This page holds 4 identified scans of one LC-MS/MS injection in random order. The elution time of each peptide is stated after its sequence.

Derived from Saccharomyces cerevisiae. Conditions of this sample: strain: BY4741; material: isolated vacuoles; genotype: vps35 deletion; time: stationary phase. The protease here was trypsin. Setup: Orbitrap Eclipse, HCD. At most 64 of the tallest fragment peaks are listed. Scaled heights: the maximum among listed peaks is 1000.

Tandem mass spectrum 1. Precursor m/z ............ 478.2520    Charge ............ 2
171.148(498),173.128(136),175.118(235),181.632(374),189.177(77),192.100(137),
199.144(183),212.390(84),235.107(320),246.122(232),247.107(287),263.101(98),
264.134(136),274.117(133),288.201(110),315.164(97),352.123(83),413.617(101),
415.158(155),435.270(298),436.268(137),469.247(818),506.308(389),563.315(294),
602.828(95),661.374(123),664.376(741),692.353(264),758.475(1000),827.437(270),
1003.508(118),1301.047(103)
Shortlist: {"QYGTAFIR": 0.99}
Interpreted peaks:
mz,ion
175.118,y1
264.134,a2
274.117,b2-H2O
288.201,y2
435.270,y3
469.247,precursor-H2O²⁺
506.308,y4
664.376,y6
827.437,y7
tR = 26.6 min

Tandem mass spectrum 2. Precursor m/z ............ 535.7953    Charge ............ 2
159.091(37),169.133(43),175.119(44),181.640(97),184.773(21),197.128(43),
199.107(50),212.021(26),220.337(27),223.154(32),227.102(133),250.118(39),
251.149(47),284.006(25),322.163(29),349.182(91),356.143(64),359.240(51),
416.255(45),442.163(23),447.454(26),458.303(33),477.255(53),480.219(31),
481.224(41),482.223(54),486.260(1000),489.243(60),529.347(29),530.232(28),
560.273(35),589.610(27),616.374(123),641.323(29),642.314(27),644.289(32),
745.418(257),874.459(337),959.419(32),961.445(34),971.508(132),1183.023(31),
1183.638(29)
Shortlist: {"VPEESIQLR": 0.99}
Interpreted peaks:
mz,ion
169.133,a2
175.119,y1
197.128,b2
199.107,PE-CO internal
227.102,PE internal
356.143,PEE internal
416.255,y3
477.255,y8-H2O²⁺
486.260,y8²⁺
529.347,y4
616.374,y5
745.418,y6
874.459,y7
971.508,y8
tR = 25.1 min

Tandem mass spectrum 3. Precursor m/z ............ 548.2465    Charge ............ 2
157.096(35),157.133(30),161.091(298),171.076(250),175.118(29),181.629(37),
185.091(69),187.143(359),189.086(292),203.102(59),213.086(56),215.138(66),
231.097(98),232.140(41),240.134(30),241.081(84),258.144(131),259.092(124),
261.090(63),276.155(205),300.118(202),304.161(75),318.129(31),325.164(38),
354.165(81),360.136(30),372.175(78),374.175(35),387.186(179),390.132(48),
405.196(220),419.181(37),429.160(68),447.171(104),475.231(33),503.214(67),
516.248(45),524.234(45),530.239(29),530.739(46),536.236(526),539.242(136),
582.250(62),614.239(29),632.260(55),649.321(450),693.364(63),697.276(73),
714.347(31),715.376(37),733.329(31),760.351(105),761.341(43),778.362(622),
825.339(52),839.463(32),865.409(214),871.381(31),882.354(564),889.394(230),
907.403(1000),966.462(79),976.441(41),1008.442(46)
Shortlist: {"STEEIMEEK": 0.99}
Interpreted peaks:
mz,ion
161.091,a2
171.076,b2-H2O
189.086,b2
203.102,TE-CO internal
213.086,TE-H2O internal
231.097,TE internal
241.081,EE-H2O internal
258.144,y2-H2O
259.092,EE internal
261.090,ME internal
276.155,y2
300.118,b3-H2O
318.129,b3
325.164,y5²⁺
354.165,EEI-H2O internal
360.136,TEE internal
372.175,EEI internal
374.175,EIM internal
387.186,y3-H2O
390.132,MEE internal
405.196,y3
429.160,b4-H2O
447.171,b4
503.214,EEIM internal
536.236,y4
539.242,precursor-H2O²⁺
649.321,y5
760.351,y6-H2O
761.341,y6-NH3
778.362,y6
889.394,y7-H2O
907.403,y7
1008.442,y8
Probably mixed in: TLGQDYDER/2 at m/z 548.75, with y1 175.118, b2 215.138, y2 304.161, y4 582.250, y5 697.276, y6 825.339, y7 882.354
tR = 14.5 min

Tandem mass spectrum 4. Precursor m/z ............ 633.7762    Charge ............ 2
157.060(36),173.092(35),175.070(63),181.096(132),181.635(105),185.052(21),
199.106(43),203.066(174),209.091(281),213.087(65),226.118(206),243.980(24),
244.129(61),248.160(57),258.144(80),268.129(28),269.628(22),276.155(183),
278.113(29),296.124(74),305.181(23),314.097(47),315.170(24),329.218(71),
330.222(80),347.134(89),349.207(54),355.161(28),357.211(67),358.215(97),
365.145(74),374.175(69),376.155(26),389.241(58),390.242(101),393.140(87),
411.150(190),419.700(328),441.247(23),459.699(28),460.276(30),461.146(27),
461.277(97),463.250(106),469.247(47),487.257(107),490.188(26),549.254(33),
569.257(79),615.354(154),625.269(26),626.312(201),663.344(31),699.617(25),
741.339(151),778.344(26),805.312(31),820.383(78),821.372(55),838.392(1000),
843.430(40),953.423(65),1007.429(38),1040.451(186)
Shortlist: {"EPSDPDYNTTK": 0.99}
Interpreted peaks:
mz,ion
175.070,SD-CO internal
199.106,a2
203.066,SD internal
209.091,b2-H2O
213.087,DP internal
248.160,y2
278.113,YN internal
296.124,b3-H2O
349.207,y3
393.140,DYN internal
411.150,b4-H2O
419.700,y7²⁺
463.250,y4
490.188,PDYN internal
569.257,y10²⁺
625.269,precursor-NH3²⁺
626.312,y5
741.339,y6
820.383,y7-H2O
821.372,y7-NH3
838.392,y7
953.423,y8
1040.451,y9
tR = 10.9 min